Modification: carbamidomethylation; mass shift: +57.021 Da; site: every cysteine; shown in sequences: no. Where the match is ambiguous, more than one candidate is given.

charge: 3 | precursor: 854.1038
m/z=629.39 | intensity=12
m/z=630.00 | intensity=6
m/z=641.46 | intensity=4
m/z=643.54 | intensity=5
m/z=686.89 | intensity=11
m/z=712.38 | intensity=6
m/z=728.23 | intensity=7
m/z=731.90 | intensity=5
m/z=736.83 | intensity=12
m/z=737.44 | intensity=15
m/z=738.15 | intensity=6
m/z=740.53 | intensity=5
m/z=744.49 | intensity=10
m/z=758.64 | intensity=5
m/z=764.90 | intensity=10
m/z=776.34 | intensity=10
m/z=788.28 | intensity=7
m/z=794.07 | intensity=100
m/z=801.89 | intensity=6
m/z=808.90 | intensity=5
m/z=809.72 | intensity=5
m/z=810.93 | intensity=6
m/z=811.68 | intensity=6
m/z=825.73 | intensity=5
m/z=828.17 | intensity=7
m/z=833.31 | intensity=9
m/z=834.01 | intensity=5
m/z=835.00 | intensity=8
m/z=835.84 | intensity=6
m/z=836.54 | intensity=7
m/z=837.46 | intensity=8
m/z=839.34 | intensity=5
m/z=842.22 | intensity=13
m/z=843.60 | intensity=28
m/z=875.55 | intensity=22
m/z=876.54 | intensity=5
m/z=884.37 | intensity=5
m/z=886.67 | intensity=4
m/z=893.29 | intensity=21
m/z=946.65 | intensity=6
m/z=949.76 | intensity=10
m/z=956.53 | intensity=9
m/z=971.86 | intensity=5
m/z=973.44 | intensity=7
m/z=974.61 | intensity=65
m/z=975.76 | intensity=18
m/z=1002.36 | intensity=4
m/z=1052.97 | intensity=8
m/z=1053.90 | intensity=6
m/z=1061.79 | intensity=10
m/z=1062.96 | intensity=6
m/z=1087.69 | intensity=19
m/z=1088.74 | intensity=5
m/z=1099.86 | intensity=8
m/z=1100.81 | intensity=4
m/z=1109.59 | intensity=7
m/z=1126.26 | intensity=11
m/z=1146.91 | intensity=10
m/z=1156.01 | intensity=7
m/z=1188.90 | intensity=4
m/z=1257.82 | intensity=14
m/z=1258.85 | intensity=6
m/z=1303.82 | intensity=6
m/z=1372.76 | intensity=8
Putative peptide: YSPDSIIVVLTN[Deamidated]PVDAMTYAVYK
Match probability: 0.98
Other candidates: n/a
Mods: deamidation on N12
Elemental formula: C118H182N24O37S
Mass error: +3.0 ppm
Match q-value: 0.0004
From protein: Malate dehydrogenase (mdh, P49814)
Protein positions: 114-136
Species: Bacillus subtilis
Order not fixed by the main ion series: Y1-I6, P13-M17, T18-V21, Y22-K23
Interpreted peaks:
m/z=629.39 | intensity=12 | annotation=y11++
m/z=630.00 | intensity=6 | annotation=none
m/z=641.46 | intensity=4 | annotation=none
m/z=643.54 | intensity=5 | annotation=none
m/z=686.89 | intensity=11 | annotation=y12++
m/z=712.38 | intensity=6 | annotation=none
m/z=728.23 | intensity=7 | annotation=none
m/z=731.90 | intensity=5 | annotation=none
m/z=736.83 | intensity=12 | annotation=none
m/z=737.44 | intensity=15 | annotation=y13++
m/z=738.15 | intensity=6 | annotation=none
m/z=740.53 | intensity=5 | annotation=none
m/z=744.49 | intensity=10 | annotation=y6+
m/z=758.64 | intensity=5 | annotation=none
m/z=764.90 | intensity=10 | annotation=none
m/z=776.34 | intensity=10 | annotation=b7+
m/z=788.28 | intensity=7 | annotation=none
m/z=794.07 | intensity=100 | annotation=y14++
m/z=801.89 | intensity=6 | annotation=none
m/z=808.90 | intensity=5 | annotation=none
m/z=809.72 | intensity=5 | annotation=none
m/z=810.93 | intensity=6 | annotation=none
m/z=811.68 | intensity=6 | annotation=none
m/z=825.73 | intensity=5 | annotation=none
m/z=828.17 | intensity=7 | annotation=none
m/z=833.31 | intensity=9 | annotation=none
m/z=834.01 | intensity=5 | annotation=none
m/z=835.00 | intensity=8 | annotation=none
m/z=835.84 | intensity=6 | annotation=none
m/z=836.54 | intensity=7 | annotation=none
m/z=837.46 | intensity=8 | annotation=none
m/z=839.34 | intensity=5 | annotation=none
m/z=842.22 | intensity=13 | annotation=none
m/z=843.60 | intensity=28 | annotation=y15++ or b16++
m/z=875.55 | intensity=22 | annotation=y7+ or b8+
m/z=876.54 | intensity=5 | annotation=none
m/z=884.37 | intensity=5 | annotation=none
m/z=886.67 | intensity=4 | annotation=none
m/z=893.29 | intensity=21 | annotation=y16++
m/z=946.65 | intensity=6 | annotation=none
m/z=949.76 | intensity=10 | annotation=y17++
m/z=956.53 | intensity=9 | annotation=b9-H2O+
m/z=971.86 | intensity=5 | annotation=none
m/z=973.44 | intensity=7 | annotation=none
m/z=974.61 | intensity=65 | annotation=b9+
m/z=975.76 | intensity=18 | annotation=b9+ isotope
m/z=1002.36 | intensity=4 | annotation=none
m/z=1052.97 | intensity=8 | annotation=none
m/z=1053.90 | intensity=6 | annotation=none
m/z=1061.79 | intensity=10 | annotation=none
m/z=1062.96 | intensity=6 | annotation=none
m/z=1087.69 | intensity=19 | annotation=b10+
m/z=1088.74 | intensity=5 | annotation=b10+ isotope
m/z=1099.86 | intensity=8 | annotation=none
m/z=1100.81 | intensity=4 | annotation=none
m/z=1109.59 | intensity=7 | annotation=none
m/z=1126.26 | intensity=11 | annotation=b21++
m/z=1146.91 | intensity=10 | annotation=y21-H2O++
m/z=1156.01 | intensity=7 | annotation=none
m/z=1188.90 | intensity=4 | annotation=none
m/z=1257.82 | intensity=14 | annotation=y11+
m/z=1258.85 | intensity=6 | annotation=y11+ isotope
m/z=1303.82 | intensity=6 | annotation=b12+
m/z=1372.76 | intensity=8 | annotation=y12+

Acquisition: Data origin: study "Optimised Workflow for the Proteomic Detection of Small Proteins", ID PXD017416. The sample comes from Bacillus subtilis subsp. subtilis str. 168. Recorded for this sample: strain: 168 trp+; material: cells (intracellular proteins); extract: Lys-C digest; method: LTQ Orbitrap Elite, CID. For these spectra the fragmentation method was CID. Fragment m/z values are accurate only to about 0.5.